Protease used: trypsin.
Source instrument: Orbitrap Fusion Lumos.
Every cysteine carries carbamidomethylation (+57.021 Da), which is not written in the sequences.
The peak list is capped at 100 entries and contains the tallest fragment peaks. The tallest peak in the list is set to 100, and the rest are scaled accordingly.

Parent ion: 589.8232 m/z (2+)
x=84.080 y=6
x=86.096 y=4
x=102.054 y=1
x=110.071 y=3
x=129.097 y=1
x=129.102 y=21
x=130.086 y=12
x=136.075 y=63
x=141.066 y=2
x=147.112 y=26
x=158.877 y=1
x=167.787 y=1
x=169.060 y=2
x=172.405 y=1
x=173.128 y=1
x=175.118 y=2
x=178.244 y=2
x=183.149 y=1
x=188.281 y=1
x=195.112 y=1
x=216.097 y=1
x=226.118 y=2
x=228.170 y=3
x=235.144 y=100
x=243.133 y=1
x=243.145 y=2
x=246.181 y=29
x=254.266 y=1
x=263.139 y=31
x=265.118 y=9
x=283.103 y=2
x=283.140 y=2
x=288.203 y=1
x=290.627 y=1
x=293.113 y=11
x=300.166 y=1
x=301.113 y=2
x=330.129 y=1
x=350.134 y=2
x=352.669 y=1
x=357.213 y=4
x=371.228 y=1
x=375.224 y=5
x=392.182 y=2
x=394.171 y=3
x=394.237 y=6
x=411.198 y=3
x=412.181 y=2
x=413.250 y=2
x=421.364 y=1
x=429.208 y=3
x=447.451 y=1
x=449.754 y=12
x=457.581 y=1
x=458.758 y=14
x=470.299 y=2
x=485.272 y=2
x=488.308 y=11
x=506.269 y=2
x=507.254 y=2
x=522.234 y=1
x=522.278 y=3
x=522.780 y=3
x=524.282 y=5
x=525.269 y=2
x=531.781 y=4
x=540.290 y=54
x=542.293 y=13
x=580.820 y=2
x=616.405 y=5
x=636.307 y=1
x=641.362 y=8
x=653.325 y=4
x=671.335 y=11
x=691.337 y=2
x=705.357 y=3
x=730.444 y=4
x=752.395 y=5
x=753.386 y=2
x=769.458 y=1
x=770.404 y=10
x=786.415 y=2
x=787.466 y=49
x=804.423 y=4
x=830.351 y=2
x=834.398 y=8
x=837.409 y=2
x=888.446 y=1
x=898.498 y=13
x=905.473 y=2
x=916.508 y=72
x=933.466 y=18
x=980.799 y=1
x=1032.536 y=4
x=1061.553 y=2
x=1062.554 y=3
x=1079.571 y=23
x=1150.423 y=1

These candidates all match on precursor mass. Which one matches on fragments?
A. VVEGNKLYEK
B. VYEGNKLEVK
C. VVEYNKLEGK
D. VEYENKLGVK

Choose B, VYEGNKLEVK. For the b and y ions, the match counts are 4 for A, 18 for B, 4 for C and 9 for D.

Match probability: 99%
Marked peaks:
* 235.144 = a2
* 916.508 = y8
* 136.075 = imm(Y)
* 540.290 = y9^2+
* 787.466 = y7
* 263.139 = b2
* 246.181 = y2
* 147.112 = y1
* 1079.571 = y9
* 129.102 = y1-H2O
* 933.466 = b8
* 458.758 = y8^2+
* 898.498 = y8-H2O
* 130.086 = y1-NH3
* 449.754 = y8-H2O^2+
* 293.113 = internal YE
* 488.308 = y4
* 265.118 = internal YE-CO
* 84.080 = imm(K-NH3)
* 394.237 = y7^2+
* 375.224 = y3
* 616.405 = y5
* 730.444 = y6
* 1032.536 = b9
* 357.213 = y3-H2O
* 86.096 = imm(L/I)
* 531.781 = y9-NH3^2+
* 804.423 = b7
* 429.208 = internal EGNK
* 228.170 = y2-H2O
* 1062.554 = y9-NH3
* 691.337 = b6
* 392.182 = b3
* 580.820 = prec-H2O^2+
* 470.299 = y4-H2O
* 413.250 = internal GNKL
* 786.415 = b7-H2O
* 243.145 = internal NK
* 350.134 = internal YEG
* 283.103 = internal EGN-H2O
* 905.473 = a8
* 301.113 = internal EGN
* 1061.553 = y9-H2O
* 485.272 = internal NKLE
* 769.458 = y7-H2O
* 371.228 = internal KLE
* 243.133 = internal LE
* 102.054 = imm(E)
* 300.166 = internal GNK